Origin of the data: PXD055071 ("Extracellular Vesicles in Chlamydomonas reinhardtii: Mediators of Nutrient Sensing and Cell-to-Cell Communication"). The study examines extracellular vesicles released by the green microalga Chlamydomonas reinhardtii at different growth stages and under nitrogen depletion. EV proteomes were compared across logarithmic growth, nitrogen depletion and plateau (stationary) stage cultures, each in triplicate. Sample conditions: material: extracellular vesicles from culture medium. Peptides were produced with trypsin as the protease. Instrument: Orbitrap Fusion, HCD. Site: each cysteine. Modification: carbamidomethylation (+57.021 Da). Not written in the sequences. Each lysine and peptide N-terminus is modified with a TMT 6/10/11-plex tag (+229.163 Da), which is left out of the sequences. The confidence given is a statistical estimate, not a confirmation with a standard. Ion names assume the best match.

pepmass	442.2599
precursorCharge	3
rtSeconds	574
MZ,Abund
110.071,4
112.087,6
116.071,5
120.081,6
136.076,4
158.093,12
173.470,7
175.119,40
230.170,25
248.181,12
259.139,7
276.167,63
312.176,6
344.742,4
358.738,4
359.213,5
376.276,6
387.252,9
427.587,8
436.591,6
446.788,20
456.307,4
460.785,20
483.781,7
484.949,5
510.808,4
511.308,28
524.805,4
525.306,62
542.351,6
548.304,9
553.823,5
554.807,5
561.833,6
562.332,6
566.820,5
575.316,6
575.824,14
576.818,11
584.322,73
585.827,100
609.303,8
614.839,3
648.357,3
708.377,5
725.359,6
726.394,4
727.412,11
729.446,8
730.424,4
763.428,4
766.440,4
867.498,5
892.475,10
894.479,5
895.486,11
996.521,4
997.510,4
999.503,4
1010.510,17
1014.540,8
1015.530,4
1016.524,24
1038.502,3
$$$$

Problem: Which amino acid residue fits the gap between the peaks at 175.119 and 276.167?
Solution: The spacing of 101.048 matches threonine (T), whose residue mass is 101.048.

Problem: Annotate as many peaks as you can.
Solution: Imm-R-NH3 (112.09), Imm-F (120.08), y1-NH3 (158.09), y1 (175.12), intact tag (230.17), y2-NH3 (259.14), y2 (276.17), b2^2 (358.74), b1 (359.21), b3^2 (387.25), b4^2 (460.79), y6^2 (483.78), b5^2 (525.31), b6-H2O^2 (566.82), b6^2 (575.82), y5 (609.30)

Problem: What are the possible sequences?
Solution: EKGFETR
Probability correct: 0.99
Other contenders: none

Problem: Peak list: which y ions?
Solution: y1, y2, y5 and y6.

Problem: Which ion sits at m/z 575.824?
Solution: mz=575.824; ion=b6^2; description=the first 6 residues (EKGFET), charge 2+

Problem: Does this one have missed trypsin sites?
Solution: Cleavage was missed after K2, for a total of 1.

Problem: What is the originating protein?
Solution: Channelopsin 1 (CHLRE_14g611300v5, A0A2K3CXC9), residues 376 to 382 (not unique: other genes encoding it, 2).